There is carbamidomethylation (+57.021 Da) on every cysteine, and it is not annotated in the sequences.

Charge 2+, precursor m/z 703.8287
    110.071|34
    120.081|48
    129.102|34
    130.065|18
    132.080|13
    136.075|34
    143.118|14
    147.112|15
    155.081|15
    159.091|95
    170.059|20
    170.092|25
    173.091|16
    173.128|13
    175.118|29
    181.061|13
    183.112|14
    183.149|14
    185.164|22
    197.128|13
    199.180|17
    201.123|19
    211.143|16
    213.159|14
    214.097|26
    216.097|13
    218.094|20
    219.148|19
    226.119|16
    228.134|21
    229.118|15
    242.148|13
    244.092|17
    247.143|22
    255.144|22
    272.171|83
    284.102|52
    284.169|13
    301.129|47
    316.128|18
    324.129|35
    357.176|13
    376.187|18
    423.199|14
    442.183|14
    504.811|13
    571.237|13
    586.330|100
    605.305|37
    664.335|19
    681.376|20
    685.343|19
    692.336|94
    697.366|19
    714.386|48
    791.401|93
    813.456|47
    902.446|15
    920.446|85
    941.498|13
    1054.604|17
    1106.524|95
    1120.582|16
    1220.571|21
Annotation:
175.118 → y1
272.171 → y2
605.305 → y5
692.336 → y6
791.401 → y7
920.446 → y8
1106.524 → y9
1220.571 → y10
301.129 → b2
255.144 → y2-NH3
284.102 → b2-NH3
201.123 → internal EV-CO
229.118 → internal EV
316.128 → internal WE
120.081 → imm(F)
159.091 → imm(W)
Suggested sequence: WNWEVSGFEPR (99%)
Calculated mass: 1405.6415 Da
Matched intensity: 46%
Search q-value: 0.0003
Precursor neutral mass: 1405.643 Da
Order not fixed by the main ion series: G7-E9

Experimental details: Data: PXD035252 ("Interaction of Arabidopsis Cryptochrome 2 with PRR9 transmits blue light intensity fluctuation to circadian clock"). Source species: Arabidopsis thaliana. Sample details: genotype: PRR9:PRR9-GFP transgenic; material: seedlings; treatment: blue light 40 µmol m-2 s-1; time: 5 h blue light from ZT0 (ZT5); medium: MS medium with 3% sucrose; extract: GFP-Trap immunoprecipitation of PRR9-GFP, on-bead trypsin digest. Peptides were produced with trypsin as the protease. Peptides were fragmented with HCD and the spectra were recorded on Orbitrap Fusion Lumos.